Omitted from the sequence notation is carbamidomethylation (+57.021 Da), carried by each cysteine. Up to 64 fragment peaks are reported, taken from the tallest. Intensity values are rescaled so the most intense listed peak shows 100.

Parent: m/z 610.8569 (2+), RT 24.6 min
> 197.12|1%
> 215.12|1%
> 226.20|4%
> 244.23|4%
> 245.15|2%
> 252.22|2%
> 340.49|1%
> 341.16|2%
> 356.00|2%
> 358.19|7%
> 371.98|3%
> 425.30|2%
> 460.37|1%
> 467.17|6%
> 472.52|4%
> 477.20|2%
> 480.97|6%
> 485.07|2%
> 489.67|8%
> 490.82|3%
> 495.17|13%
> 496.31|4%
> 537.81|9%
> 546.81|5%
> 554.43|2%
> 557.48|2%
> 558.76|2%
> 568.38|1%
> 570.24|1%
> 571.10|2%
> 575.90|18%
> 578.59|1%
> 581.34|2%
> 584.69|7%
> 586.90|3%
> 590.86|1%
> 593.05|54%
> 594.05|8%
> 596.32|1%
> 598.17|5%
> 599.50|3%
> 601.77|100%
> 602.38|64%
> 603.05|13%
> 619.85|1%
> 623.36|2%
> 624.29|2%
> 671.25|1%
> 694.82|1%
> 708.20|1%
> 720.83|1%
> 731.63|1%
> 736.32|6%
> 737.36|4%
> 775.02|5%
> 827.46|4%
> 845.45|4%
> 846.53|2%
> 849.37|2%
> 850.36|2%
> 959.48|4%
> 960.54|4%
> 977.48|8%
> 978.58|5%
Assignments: y2 +PK at 244.23, y3 +N at 358.19, y4 +H at 495.17, y6 +LK at 736.32, y7 +L at 849.37, y7^2+ at 425.30, b3 +ELE at 371.98, b4 +L at 485.07, b5 +L at 598.17, b8 +KHN at 977.48, b4-18 at 467.17, b7-18 at 845.45, b8-18 at 959.48, b9^2+ or y9-18^2+ at 537.81, precursor-18^2+ at 601.77, y4 M+1 at 496.31
Rank 1: ELELLKHNPK
Estimated confidence: 99%
Other candidates: none found
Modified residues: none
Chemical formula: C55H93N15O16
Monoisotopic mass: 1219.6925 Da
Mass error: +5.5 ppm
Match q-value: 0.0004

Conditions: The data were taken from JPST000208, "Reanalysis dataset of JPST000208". The sample was taken from Homo sapiens. Recorded for this sample: material: cultured cells; health: colorectal cancer; mixed cell lines: SW480 (non-metastatic) and SW620 (metastatic). Protease for the digest: trypsin. The spectra were recorded on LTQ Orbitrap Velos. MS2 resolution: low (0.5 m/z tolerance).